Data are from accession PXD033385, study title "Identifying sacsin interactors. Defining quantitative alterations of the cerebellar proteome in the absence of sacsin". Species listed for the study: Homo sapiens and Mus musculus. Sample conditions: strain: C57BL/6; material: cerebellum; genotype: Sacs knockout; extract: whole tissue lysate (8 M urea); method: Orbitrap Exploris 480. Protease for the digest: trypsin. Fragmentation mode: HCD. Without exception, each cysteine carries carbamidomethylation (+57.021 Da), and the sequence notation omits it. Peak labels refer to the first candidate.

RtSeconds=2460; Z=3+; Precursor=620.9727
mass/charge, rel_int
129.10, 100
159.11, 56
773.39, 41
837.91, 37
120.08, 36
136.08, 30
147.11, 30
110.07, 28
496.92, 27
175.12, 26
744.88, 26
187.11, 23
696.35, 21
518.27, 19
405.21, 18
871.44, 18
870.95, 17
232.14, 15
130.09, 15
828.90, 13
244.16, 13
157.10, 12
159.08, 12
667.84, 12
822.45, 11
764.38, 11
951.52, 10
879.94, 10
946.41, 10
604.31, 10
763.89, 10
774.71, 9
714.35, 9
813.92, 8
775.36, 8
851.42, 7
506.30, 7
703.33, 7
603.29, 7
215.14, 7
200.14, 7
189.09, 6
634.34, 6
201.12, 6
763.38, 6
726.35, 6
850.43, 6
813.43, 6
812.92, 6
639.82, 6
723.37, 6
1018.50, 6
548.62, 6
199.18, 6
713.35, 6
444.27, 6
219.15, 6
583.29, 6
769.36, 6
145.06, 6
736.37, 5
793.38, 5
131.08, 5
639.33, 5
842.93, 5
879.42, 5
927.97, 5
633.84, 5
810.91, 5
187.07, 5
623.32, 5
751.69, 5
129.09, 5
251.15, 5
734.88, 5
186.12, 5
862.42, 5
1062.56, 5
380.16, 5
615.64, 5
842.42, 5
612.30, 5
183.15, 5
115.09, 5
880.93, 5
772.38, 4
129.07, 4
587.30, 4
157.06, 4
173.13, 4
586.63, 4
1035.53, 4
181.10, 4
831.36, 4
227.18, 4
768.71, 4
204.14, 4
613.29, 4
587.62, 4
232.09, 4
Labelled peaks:
175.12 y_1 +R
623.32 y_4 +EYR
1035.53 y_8
518.27 y_8^2
639.33 y_10^2 +LE
667.84 y_11^2 +G
696.35 y_12^2 +G
744.88 y_13^2 +P
773.39 y_14^2 +G
837.91 y_15^2 +E
187.11 b_2 +SV
1018.50 y_8-NH3
736.37 y_13-NH3^2
764.38 y_14-H2O^2
828.90 y_15-H2O^2
159.11 a_2
136.08 imm. Y
639.82 y_10^2 13C
Suggested sequence: SVEGPGGLEPSLDEYRR (secure, 99%)
Molecular formula: C79H125N23O29; Calculated mass: 1859.9014 Da; Explained intensity: 32%; Cleavages seen: 9 of 16; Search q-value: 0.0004; Protein: Protein FAM171A2 (Fam171a2, A2A699); Location: 445-461; Order not shown by the fragments: S1-V2, L8-E9, P10-D13, E14-R16